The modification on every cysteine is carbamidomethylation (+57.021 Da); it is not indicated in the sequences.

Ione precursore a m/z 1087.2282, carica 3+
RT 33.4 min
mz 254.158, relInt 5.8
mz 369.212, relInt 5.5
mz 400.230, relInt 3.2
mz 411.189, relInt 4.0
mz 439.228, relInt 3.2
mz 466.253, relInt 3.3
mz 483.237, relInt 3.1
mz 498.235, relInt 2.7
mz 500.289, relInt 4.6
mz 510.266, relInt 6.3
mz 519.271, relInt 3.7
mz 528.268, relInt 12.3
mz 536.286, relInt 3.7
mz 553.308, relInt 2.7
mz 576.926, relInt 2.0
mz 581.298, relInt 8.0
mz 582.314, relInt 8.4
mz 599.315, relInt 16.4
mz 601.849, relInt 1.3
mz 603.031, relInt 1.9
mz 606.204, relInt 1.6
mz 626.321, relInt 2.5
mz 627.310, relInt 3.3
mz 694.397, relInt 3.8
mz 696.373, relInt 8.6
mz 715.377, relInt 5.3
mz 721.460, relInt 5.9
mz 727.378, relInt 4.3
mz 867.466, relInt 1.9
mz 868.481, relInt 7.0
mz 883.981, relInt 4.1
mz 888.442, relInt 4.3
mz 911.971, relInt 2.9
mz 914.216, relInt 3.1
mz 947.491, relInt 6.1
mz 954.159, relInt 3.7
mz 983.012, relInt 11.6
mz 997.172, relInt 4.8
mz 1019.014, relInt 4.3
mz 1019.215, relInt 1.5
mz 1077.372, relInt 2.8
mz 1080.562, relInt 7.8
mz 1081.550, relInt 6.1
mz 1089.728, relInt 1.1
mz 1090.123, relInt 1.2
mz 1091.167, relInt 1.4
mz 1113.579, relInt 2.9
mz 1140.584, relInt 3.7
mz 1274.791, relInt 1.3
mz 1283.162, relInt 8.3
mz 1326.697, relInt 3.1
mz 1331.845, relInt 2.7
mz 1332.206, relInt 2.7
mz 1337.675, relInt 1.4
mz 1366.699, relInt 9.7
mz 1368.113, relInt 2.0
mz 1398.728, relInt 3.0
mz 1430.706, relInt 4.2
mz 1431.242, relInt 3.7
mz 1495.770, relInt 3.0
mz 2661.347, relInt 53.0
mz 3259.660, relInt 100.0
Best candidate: ATVAGGAAPGIDTAAAAAAPAADAAAAGPKEETLSPR, probability 0.90
Mods: none
Molecular formula: C138H227N41O50
Theoretical neutral mass: 3258.6480 Da
Mass error: +4.5 ppm
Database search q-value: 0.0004
Order not fixed by the main ion series: A1-G5, G6-A7, G10-A16, A19-A24, G28-R37
Ion assignments: 3259.66 is precursor, 2661.35 is y29, 599.32 is b8, 528.27 is b7, 983.01 is y21 2+, 1366.70 is b17, 696.37 is b9, 581.30 is b8-H2O, 1080.56 is y24-H2O 2+, 510.27 is b7-H2O, 947.49 is y20 2+, 1081.55 is precursor-NH3 3+, 1430.71 is y32 2+, 439.23 is b6-H2O, 1326.70 is y13, 911.97 is y19 2+, 1113.58 is y10

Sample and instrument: Species sampled: Chlamydomonas reinhardtii. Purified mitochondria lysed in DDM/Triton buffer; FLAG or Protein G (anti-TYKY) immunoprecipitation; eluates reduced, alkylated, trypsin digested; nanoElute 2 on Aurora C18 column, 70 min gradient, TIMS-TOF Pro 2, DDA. The proteins underwent trypsin digestion. MS used: Q Exactive.